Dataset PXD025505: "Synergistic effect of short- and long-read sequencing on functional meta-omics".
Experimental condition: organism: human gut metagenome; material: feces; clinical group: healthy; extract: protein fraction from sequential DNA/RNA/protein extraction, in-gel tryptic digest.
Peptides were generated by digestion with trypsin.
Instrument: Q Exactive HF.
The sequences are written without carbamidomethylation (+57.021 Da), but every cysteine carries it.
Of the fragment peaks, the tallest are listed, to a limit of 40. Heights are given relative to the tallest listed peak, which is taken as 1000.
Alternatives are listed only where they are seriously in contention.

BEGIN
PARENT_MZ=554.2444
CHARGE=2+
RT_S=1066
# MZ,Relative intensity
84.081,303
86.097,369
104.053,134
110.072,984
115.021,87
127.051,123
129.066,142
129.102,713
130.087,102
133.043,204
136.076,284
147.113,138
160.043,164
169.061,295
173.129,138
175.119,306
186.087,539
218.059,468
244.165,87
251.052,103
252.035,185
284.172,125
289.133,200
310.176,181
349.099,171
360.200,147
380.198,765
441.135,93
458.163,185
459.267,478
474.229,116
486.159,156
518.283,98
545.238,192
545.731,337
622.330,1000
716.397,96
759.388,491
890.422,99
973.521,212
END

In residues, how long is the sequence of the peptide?
It has 9 residues.

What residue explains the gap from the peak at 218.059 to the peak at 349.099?
Delta = 131.040; match: methionine (M) (residue mass 131.040).

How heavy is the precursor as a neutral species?
1106.474 Da, i.e. (m/z − 1.00728) × 2.

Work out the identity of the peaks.
104.053 (imm. M), 110.072 (imm. H), 133.043 (a1), 136.076 (imm. Y), 175.119 (y1), 186.087 (int NA), 218.059 (b2), 349.099 (b3), 360.200 (y3), 380.198 (y6^2), 458.163 (a4), 459.267 (y4), 474.229 (y8^2), 486.159 (b4), 545.238 (precursor-18^2), 545.731 (precursor-17^2), 622.330 (y5), 759.388 (y6), 890.422 (y7)

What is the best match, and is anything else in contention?
CGMHYVNAR
Probability correct: 0.99
Not ruled out: -

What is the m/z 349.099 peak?
mz=349.099; ion=b3; description=the first 3 residues (CGM), charge 1+

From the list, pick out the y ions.
y1, y3, y4, y5, y6, y7 and y8.